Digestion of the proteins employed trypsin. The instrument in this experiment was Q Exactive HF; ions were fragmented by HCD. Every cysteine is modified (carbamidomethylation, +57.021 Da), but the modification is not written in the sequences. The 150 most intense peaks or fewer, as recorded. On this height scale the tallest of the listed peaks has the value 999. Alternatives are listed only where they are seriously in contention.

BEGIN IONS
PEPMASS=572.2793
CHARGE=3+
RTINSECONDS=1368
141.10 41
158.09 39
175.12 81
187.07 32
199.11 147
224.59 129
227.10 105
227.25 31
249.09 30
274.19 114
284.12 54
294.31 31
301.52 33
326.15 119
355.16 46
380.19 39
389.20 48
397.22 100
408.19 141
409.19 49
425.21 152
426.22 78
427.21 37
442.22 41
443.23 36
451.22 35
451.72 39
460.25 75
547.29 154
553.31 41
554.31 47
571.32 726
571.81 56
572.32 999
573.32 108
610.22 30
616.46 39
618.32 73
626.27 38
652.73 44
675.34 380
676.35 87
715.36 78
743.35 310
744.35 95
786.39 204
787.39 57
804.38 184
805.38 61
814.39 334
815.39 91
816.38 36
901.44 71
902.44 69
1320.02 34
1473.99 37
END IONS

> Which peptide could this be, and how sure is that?
  TMRPAGEAPEGASGEVR, very high, 99%

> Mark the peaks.
- 175.12: y1
- 274.19: y2
- 460.25: y4
- 547.29: y5
- 618.32: y6
- 675.34: y7
- 804.38: y8
- 901.44: y9
- 451.22: y9^2
- 389.20: b3
- 743.35: b7
- 814.39: b8
- 158.09: y1-NH3
- 443.23: y4-NH3
- 786.39: y8-H2O
- 442.22: y9-H2O^2
- 715.36: a7
- 187.07: GE internal
- 199.11: PE-CO internal
- 227.10: PE internal
- 284.12: PEG internal
- 355.16: PAGE internal
- 451.72: y9^2 M+1
- 676.35: y7 M+1
- 744.35: b7 M+1
- 787.39: y8-H2O M+1
- 805.38: y8 M+1
- 815.39: b8 M+1

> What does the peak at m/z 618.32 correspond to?
mz=618.32; ion=y6; description=the last 6 residues (ASGEVR), charge 1+